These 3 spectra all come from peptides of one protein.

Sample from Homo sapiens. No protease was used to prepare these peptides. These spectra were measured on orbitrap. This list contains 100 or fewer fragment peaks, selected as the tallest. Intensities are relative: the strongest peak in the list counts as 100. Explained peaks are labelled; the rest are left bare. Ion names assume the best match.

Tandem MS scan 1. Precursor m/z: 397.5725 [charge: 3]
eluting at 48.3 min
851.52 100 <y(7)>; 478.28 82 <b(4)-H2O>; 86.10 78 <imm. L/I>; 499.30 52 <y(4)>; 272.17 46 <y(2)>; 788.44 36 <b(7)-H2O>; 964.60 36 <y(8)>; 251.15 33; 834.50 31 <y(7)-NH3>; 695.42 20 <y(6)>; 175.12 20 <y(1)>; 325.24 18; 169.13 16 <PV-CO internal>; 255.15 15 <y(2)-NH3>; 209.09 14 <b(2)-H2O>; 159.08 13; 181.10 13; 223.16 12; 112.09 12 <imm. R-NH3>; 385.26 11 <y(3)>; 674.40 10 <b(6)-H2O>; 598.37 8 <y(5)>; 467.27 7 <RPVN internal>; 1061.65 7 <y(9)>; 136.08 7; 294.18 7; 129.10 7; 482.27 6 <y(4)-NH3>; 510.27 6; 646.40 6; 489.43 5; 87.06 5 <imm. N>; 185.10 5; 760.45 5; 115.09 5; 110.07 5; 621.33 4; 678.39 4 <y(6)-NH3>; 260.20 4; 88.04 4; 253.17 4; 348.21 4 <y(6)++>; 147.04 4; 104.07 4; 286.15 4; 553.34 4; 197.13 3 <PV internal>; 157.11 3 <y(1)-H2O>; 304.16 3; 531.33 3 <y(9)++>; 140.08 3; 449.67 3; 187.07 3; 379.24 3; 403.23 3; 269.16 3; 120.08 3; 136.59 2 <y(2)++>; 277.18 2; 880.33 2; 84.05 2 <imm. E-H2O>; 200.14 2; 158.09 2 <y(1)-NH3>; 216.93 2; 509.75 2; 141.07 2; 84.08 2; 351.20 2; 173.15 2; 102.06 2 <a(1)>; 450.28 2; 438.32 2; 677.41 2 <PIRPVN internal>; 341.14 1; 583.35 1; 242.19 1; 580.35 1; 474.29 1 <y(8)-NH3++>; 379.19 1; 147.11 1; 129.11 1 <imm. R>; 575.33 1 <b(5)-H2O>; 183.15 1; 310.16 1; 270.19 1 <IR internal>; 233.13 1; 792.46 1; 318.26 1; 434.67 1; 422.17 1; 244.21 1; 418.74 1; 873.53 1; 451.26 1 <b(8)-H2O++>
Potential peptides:
  EPIRPVNIPR (confidence 99%)

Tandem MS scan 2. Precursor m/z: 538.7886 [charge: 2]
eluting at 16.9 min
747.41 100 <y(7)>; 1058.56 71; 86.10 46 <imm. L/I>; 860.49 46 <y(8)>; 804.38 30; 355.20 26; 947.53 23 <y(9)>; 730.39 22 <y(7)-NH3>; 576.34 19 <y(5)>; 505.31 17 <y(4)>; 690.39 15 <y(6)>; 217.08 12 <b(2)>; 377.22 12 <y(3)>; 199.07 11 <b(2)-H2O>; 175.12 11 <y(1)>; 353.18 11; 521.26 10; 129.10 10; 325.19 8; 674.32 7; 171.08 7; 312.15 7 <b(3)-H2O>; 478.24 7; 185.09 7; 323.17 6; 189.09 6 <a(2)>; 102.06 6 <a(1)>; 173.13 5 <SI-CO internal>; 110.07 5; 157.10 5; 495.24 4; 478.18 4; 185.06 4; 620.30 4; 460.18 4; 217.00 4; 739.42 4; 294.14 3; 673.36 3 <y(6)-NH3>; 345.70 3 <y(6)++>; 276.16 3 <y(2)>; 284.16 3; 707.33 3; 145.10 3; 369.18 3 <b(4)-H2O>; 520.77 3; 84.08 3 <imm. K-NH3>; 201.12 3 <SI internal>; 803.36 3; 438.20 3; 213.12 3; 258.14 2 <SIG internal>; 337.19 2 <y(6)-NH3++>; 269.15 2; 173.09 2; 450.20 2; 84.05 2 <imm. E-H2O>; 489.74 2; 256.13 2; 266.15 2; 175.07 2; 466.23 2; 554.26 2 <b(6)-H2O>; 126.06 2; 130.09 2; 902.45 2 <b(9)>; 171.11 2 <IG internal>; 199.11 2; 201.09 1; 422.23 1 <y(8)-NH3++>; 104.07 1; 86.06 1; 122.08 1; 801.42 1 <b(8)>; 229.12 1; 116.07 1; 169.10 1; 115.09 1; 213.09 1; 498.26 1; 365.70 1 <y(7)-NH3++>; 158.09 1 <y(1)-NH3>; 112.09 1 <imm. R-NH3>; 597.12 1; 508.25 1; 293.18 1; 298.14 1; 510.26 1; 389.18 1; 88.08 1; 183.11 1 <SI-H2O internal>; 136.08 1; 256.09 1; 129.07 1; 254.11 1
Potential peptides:
  ESIGNAKTTR (confidence 99%)

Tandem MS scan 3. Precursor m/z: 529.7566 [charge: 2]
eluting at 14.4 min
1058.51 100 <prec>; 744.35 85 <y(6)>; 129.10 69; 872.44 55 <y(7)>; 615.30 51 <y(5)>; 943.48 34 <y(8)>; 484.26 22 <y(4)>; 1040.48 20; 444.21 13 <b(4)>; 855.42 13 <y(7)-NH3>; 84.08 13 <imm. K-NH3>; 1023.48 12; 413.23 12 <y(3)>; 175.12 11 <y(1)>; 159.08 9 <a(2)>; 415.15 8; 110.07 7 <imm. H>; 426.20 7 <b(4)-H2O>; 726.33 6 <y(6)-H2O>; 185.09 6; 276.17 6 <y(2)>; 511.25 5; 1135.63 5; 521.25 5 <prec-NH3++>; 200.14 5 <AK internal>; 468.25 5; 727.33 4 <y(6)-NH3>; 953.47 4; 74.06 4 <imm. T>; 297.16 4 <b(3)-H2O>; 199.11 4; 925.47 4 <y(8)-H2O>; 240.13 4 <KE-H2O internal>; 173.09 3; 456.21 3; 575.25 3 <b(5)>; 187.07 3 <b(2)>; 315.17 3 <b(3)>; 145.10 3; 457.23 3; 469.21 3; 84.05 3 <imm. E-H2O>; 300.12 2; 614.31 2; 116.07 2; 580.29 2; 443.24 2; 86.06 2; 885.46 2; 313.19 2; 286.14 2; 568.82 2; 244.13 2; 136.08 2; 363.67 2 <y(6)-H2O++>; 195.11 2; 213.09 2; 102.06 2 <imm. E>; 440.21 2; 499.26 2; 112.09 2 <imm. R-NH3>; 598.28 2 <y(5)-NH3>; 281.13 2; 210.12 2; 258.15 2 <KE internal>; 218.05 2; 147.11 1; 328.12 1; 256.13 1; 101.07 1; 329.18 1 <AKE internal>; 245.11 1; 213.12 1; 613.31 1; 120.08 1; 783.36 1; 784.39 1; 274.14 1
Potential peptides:
  DAKEMAHTR (confidence 99%)

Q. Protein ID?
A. Unconventional myosin-Va (MYO5A, Q9Y4I1).